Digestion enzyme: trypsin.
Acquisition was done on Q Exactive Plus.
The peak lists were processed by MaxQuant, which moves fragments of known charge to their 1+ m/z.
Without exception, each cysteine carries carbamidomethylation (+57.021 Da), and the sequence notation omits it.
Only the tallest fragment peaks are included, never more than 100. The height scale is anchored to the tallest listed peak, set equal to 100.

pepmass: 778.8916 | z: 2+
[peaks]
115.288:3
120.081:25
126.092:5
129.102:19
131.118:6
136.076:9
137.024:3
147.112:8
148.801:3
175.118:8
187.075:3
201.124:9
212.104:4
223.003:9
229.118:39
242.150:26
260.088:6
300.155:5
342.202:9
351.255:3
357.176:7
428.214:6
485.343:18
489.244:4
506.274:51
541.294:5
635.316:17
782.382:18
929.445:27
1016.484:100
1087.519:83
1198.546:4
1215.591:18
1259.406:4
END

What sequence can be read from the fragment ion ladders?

For precursor m/z 778.8916 and charge 2+: neutral mass 1555.769 Da.

Here is the y series, read from the C-terminus and starting from water plus a proton (19.018):
y1 175.118: +156.100 = R
y? 506.274: +331.156 = unidentified residues
y? 635.316: +129.042 = E
y? 782.382: +147.066 = F
y? 929.445: +147.063 = F
y? 1016.484: +87.039 = S
y? 1087.519: +71.035 = A
y? 1215.591: +128.072 = Q
Last y ion to whole peptide (MH+): 341.18 = unidentified residues

From a start of one proton (1.007), the b ions read from the N-terminal end:
b2 229.118: +228.111 = a gap consistent with D + L/I, or E + V, or M + P
b3 342.202: +113.084 = L/I
b5 541.294: +199.092 = a gap consistent with A + Q

The steps fix <gap 228.111>LQASFFE<gap 331.156>R, where a mass stands for residues that they leave open. Each L may be isoleucine.

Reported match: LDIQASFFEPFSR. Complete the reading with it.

LD weighs 228.111, for the gap of 228.111.
PFS weighs 331.153, for the gap of 331.156.
The whole peptide comes to 1555.767 Da, against 1555.769 measured.

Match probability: 0.99
Peak assignments:
175.12 y1
506.27 y4
635.32 y5
782.38 y6
929.45 y7
1016.48 y8
1087.52 y9
1215.59 y10
229.12 b2
342.20 b3
541.29 b5
489.24 y4-NH3
1198.55 y10-NH3
201.12 a2
242.15 internal-IQ
357.18 internal-DIQ
428.21 internal-DIQA
120.08 Imm-F